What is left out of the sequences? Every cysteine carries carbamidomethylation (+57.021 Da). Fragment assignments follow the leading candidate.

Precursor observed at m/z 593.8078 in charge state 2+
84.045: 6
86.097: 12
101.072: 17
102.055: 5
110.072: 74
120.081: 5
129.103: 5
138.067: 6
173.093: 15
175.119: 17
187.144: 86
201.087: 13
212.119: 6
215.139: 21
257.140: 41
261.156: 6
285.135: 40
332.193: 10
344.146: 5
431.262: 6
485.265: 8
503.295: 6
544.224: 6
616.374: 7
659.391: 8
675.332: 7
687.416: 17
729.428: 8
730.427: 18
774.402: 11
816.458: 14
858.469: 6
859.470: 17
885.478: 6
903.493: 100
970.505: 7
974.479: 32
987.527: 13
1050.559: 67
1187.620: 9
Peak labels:
imm(E-H2O): 84.045
imm(L/I): 86.097
imm(Q): 101.072
imm(E): 102.055
a2+: 173.093
y1+: 175.119
b2+: 201.087
y6+: 729.428
y7+: 858.469
Best candidate: AEQEAQELLR
Probability: 90%
Formula: C49H83N15O19
Calculated monoisotopic mass: 1185.5990 Da
Mass error: +1.8 ppm
Share of listed intensity explained: 13%
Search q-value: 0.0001
Protein match: Arginine--tRNA ligase (argS, A0AAE6IVN8)
Observed mass: 1185.601 Da
Order not fixed by the main ion series: A1-E2, A5-L9

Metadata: Sample details: organism: Treponema phagedenis; material: cell pellet. Protein cleavage by trypsin. Data were collected on Q Exactive.